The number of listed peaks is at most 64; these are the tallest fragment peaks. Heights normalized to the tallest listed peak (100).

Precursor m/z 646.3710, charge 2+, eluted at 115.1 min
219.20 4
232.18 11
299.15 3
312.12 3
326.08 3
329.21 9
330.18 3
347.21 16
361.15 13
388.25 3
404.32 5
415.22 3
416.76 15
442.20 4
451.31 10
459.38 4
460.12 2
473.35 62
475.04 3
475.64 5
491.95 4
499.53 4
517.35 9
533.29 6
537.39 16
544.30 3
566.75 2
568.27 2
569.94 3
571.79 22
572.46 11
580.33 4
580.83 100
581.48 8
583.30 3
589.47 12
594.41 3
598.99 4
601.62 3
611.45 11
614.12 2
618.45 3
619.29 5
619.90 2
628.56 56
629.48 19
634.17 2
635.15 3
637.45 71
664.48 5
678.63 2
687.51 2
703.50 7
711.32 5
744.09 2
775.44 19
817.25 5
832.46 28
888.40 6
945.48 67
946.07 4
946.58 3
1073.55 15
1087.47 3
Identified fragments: p-H2O++ = 637.45; b6+ = 945.48; b5+ = 832.46; b4+ = 775.44; y3+ = 347.21; b7+ = 1073.55; b3+ = 589.47; b3-NH3+ = 572.46; y3-H2O+ = 329.21; y5+ = 517.35; y6+ = 703.50; y8+ = 888.40; b1+ = 404.32; y2+ = 219.20; y4-H2O+ = 442.20
Proposed sequence: (+304.21)-VANWGIQSL, probability 99%
Theoretical neutral mass: 1290.7257 Da; Matched intensity: 38%; Bonds covered: 6 of 8; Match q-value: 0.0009; Order not fixed by the main ion series: A2-N3, S8-L9

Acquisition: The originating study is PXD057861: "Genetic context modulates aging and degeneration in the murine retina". The sample was obtained from Mus musculus. The sample: material: retina; mixed conditions: nine mouse strains at 4, 12 and 18 months, both sexes, plus pooled carrier channel. Proteolysis: trypsin. Instrument: Orbitrap Eclipse (fragmentation by CID). Fragments were measured at unit resolution, so match them within 0.5 m/z.